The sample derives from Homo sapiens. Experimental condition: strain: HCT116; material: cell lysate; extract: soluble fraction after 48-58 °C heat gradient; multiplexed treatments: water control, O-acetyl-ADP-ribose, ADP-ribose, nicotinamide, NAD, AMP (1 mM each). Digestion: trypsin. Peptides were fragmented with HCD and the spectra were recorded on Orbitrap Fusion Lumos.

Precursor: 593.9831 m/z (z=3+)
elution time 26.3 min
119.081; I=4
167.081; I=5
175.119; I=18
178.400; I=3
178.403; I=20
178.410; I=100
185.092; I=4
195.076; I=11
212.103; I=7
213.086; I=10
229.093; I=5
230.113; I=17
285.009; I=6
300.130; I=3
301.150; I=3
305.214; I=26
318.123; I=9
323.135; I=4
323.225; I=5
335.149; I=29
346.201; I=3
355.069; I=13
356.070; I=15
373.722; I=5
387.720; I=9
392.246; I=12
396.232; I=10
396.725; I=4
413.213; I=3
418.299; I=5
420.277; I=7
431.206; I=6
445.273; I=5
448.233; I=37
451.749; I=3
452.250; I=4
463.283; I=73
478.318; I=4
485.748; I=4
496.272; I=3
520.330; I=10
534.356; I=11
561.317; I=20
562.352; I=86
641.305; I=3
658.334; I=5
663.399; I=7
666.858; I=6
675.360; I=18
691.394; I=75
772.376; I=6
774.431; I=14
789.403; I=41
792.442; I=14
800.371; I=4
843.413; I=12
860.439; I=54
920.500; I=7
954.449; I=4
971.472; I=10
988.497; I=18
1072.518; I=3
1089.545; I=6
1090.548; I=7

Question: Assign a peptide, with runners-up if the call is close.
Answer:
  (+304.21)-SAVETQANNLIC(+57.02)R: 0.99

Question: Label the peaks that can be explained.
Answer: 562.352 (b3), 691.394 (b4), 463.283 (b2), 860.439 (y7), 789.403 (y6), 448.233 (y3), 335.149 (y2), 305.214 (intact tag), 561.317 (y4), 675.360 (y5), 175.119 (y1), 988.497 (y8), 230.113 (int(TQ)), 774.431 (b5-H2O), 792.442 (b5), 392.246 (b1), 843.413 (y7-NH3), 534.356 (a3), 971.472 (y8-NH3), 318.123 (y2-NH3), 663.399 (a4), 212.103 (int(TQ-H2O)), 920.500 (b6), 1090.548 (y9+i), 1089.545 (y9), 772.376 (y6-NH3), 431.206 (y3-NH3), 658.334 (y5-NH3), 229.093 (int(NN)), 445.273 (b2-H2O), 1072.518 (y9-NH3), 300.130 (int(ANN)), 413.213 (int(ANNL)), 301.150 (int(TQA))

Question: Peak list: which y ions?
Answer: y1, y2, y3, y4, y5, y6, y7, y8 and y9.

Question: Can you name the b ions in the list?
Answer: b1, b2, b3, b4, b5 and b6.

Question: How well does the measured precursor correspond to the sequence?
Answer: Theory gives m/z 593.9829; the error is then +0.3 ppm.